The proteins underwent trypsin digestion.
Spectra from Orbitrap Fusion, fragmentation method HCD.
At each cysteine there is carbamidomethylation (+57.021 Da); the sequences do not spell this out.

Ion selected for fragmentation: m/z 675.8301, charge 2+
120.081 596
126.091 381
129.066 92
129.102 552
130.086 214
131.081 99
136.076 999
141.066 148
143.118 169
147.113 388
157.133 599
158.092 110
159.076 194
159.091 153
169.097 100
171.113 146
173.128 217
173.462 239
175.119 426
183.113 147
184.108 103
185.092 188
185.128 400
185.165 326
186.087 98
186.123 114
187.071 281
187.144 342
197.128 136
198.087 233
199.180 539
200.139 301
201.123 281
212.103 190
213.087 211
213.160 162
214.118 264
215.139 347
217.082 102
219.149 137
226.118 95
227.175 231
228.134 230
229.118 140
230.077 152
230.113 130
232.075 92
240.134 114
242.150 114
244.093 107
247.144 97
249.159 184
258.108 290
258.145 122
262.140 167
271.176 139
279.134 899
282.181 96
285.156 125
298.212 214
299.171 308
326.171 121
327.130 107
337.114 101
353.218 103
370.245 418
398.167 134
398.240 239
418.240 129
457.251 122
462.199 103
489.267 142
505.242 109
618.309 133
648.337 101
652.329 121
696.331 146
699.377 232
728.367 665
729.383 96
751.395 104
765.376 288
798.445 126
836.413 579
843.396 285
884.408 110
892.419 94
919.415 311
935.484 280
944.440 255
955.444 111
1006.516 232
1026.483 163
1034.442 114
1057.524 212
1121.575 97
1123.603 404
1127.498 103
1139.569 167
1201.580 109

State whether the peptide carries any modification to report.
No, nothing to report.

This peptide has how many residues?
The peptide is 13 residues long.

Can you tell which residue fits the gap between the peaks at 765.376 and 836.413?
The separation is 71.037, consistent with alanine (A) at residue mass 71.037.

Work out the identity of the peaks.
y1+ = 147.113; y2+ = 262.140; y4+ = 489.267; y5+ = 618.309; y6+ = 765.376; y7+ = 836.413; y8+ = 935.484; y9+ = 1006.516; b2+ = 159.076; y1-H2O+ = 129.102; y1-NH3+ = 130.086; b2-H2O+ = 141.066; b3-H2O+ = 198.087; b4-H2O+ = 327.130; b5-H2O+ = 398.167; a2+ = 131.081; F immonium = 120.081

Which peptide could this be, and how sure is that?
{"GTGEAVAFENIDK": "99%"}

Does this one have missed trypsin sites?
Zero.

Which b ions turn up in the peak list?
b2.